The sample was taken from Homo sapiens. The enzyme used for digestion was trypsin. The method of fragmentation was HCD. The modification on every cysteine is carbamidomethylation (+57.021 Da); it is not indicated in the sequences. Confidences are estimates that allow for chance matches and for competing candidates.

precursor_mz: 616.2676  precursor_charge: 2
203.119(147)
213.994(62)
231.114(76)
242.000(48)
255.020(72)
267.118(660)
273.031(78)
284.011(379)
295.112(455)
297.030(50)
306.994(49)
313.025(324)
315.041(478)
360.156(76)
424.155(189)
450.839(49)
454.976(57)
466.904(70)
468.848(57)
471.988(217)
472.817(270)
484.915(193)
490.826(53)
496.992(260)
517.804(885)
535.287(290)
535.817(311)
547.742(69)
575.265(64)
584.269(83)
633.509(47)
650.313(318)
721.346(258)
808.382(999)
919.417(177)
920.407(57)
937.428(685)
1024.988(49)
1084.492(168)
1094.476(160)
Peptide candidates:
1. M[Oxidation]FESADSTATR, very high, 99%
PTMs: oxidation on M1
Chemical formula: C49H78N14O21S
Precursor error: +1.6 ppm
From protein: Coiled-coil domain-containing protein 32 (CCDC32, Q9BV29)
Position in protein: 3-13
Protein's organism: Homo sapiens
Precursor neutral mass: 1230.521 Da
Annotated peaks: 808.382 [y8]; 937.428 [y9]; 267.118 [a2]; 295.112 [b2]; 650.313 [y6]; 535.287 [y5]; 721.346 [y7]; 424.155 [b3]; 919.417 [y9-H2O]; 1084.492 [y10]; 584.269 [p-CH4SO^2]; 231.114 [b2-CH4SO]; 360.156 [b3-CH4SO]; 920.407 [y9-NH3]